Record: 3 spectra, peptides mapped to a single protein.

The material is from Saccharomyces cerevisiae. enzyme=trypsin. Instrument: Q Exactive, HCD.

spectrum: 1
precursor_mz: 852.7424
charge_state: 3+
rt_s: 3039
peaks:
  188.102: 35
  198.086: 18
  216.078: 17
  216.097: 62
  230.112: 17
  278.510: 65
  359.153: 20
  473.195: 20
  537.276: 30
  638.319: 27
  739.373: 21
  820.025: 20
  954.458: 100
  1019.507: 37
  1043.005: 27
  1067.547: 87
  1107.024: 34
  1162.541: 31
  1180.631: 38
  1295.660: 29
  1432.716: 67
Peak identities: 537.276: y(4), 638.319: y(5) +T, 739.373: y(6) +T, 954.458: y(8) +TN, 1067.547: y(9) +L, 1180.631: y(10) +I, 1295.660: y(11) +D, 1432.716: y(12) +H, 1107.024: y(18)(2+), 216.097: b(2) +NT, 473.195: b(4) +QE, 1162.541: y(19)-NH3(2+), 198.086: b(2)-H2O, 188.102: a(2), 230.112: internal-TQ, 359.153: internal-TQE
Sequence: NTQEFNYVQHDILTNTTAQYR
Match confidence: 99%
Alternative assignments: none

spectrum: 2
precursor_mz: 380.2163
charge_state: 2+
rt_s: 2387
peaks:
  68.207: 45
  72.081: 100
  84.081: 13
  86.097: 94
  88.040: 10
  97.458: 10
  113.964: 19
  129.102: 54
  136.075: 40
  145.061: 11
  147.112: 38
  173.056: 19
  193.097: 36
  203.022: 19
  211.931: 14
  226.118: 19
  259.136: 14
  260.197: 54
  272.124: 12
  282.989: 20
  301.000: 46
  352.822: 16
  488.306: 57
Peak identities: 147.112: y(1) +K, 260.197: y(2) +I, 488.306: y(4) +LD, 173.056: b(2) +DG, 272.124: b(3) +V, 129.102: y(1)-H2O, 88.040: a(1), 145.061: a(2), 72.081: V immonium, 84.081: K-NH3 immonium, 86.097: L/I immonium
Sequence: DGVLDIK
Match confidence: 90%
Alternative assignments: none

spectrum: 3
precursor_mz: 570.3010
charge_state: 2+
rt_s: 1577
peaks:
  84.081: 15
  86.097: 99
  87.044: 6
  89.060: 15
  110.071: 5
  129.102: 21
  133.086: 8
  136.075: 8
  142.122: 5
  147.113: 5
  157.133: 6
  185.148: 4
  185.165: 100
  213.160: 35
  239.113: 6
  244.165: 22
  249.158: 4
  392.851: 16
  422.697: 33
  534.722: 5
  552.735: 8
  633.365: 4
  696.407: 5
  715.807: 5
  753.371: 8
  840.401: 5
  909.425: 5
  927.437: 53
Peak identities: 147.113: y(1) +K, 244.165: y(2) +P, 753.371: y(7), 840.401: y(8) +S, 927.437: y(9) +S, 213.160: b(2) +LV, 129.102: y(1)-H2O, 909.425: y(9)-H2O, 185.165: a(2), 84.081: K-NH3 immonium, 86.097: L/I immonium
Sequence: LVSSSTSSFPK
Match confidence: 99%
Alternative assignments: none

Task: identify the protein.
Actin-regulating kinase PRK1 (PRK1, P40494).

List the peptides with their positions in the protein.
NTQEFNYVQHDILTNTTAQYR (189-209), LVSSSTSSFPK (581-591), DGVLDIK (732-738).

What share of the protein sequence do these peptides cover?
39 of its 810 residues (5%).